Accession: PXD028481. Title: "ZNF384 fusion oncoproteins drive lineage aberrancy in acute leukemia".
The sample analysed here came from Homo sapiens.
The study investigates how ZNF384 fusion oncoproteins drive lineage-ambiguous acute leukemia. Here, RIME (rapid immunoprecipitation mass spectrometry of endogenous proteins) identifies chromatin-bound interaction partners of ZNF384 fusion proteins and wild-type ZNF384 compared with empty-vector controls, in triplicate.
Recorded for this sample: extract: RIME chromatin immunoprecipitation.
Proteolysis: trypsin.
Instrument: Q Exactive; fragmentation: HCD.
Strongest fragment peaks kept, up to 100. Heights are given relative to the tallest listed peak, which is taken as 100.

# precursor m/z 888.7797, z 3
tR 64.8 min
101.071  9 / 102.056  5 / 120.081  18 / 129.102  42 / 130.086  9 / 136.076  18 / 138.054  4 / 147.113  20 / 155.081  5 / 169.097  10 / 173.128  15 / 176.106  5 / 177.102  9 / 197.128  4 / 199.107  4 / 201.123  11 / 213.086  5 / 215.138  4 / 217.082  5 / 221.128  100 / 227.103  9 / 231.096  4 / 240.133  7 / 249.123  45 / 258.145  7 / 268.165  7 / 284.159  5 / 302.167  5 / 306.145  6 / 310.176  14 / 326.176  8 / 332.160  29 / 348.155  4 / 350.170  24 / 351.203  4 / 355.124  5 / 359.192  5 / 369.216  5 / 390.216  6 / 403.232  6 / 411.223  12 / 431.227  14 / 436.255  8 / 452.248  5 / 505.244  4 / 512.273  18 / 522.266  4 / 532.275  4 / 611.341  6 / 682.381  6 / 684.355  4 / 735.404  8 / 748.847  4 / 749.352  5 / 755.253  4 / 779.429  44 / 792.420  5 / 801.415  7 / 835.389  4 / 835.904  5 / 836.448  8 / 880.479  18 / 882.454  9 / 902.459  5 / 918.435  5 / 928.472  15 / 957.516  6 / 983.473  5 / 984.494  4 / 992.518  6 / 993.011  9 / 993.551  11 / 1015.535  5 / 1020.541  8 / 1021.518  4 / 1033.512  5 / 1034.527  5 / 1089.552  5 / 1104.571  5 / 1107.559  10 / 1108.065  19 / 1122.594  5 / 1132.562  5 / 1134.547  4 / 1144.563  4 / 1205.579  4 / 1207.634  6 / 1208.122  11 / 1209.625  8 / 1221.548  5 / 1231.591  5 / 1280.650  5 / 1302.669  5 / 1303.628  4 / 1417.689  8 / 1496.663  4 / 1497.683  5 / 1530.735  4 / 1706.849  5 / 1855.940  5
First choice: GPGNPVPGPLAPLPDYMSEEKLQ(+0.98)EK (less likely, 35%); alternatively GPGNPVPGPLAPLPDYMSEEKLQEK with an M+1 precursor (less likely, 10%); alternatively GPGN(+0.98)PVPGPLAPLPDYMSEEKLQEK (less likely, 5%)
What each peak is for the leading candidate: 147.113 (y1), 1497.683 (y12), 749.352 (y12++), 155.081 (b2), 522.266 (b6), 957.516 (b11), 129.102 (y1-H2O), 130.086 (y1-NH3), 258.145 (y2-H2O), 505.244 (b6-NH3), 102.056 (immonium E), 136.076 (immonium Y)